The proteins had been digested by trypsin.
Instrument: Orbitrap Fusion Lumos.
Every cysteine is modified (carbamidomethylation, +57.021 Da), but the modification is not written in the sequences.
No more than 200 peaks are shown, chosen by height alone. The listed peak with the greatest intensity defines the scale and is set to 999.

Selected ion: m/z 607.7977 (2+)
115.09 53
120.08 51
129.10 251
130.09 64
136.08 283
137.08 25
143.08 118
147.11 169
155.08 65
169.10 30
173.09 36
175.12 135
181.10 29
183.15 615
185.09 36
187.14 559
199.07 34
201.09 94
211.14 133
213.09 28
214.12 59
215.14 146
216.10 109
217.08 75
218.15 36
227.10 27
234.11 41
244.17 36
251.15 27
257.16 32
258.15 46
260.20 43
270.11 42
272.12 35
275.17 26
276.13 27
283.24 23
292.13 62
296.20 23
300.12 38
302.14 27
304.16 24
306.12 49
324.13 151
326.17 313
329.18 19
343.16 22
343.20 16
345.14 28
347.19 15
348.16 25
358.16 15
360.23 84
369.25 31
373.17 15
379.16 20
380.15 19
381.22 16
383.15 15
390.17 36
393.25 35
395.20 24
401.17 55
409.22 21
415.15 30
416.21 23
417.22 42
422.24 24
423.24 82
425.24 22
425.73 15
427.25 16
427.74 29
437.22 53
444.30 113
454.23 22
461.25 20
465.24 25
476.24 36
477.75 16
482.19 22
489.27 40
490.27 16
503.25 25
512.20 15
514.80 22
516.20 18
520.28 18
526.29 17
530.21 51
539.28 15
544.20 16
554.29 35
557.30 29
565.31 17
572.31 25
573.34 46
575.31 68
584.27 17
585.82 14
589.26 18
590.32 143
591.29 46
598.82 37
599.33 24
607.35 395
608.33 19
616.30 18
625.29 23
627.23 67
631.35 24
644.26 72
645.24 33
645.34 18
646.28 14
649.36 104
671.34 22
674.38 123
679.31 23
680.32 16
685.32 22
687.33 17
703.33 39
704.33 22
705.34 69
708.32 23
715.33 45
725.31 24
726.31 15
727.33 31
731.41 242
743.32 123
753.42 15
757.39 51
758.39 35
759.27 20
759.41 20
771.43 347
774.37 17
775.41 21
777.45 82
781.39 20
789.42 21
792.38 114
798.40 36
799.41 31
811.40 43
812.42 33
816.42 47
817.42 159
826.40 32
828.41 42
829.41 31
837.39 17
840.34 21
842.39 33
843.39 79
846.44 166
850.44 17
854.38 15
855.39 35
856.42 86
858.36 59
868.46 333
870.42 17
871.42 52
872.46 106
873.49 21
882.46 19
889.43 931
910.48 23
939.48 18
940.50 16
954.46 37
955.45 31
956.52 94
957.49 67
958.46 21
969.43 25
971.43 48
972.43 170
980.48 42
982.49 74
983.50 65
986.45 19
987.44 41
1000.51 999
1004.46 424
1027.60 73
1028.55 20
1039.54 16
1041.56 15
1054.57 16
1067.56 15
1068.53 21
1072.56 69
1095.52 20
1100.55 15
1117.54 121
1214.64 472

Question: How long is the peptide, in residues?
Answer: It has 11 residues.

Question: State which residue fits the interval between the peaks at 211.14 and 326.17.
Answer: The gap comes to 115.03. The residue that fits is aspartate (D), residue mass 115.03.

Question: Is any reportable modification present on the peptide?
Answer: No modifications to list.

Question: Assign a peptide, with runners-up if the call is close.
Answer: PIDPSDTENVK
Assignment confidence: 0.99
Lower-ranked matches: n/a

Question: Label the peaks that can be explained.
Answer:
ion	m/z
y1-H2O	129.10
y1-NH3	130.09
y1	147.11
a2	183.15
b2	211.14
DPS internal	300.12
b3	326.17
ENV internal	343.16
y3-NH3	343.20
TEN internal	345.14
y3	360.23
PSDT internal	401.17
DPSD internal	415.15
y4	489.27
y4 13C	490.27
PSDTE internal	530.21
y5-H2O	572.31
y5	590.32
b6	625.29
PSDTEN internal	644.26
y6-H2O	687.33
y6	705.34
b7-H2O	708.32
y7-H2O	774.37
y7	792.38
y8-H2O	871.42
y8	889.43
b9	969.43
y9-H2O	986.45
y9-NH3	987.44
y9	1004.46
y10	1117.54

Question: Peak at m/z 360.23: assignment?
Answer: Peak at m/z 360.23, assigned y3: the last 3 residues (NVK), charge 1+.

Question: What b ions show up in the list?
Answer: b2, b3, b6 and b9.

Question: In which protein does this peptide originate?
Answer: Cystatin domain-containing protein (g.2825, A0A1B6G0K1, Cuerna arida), residues 38 to 48.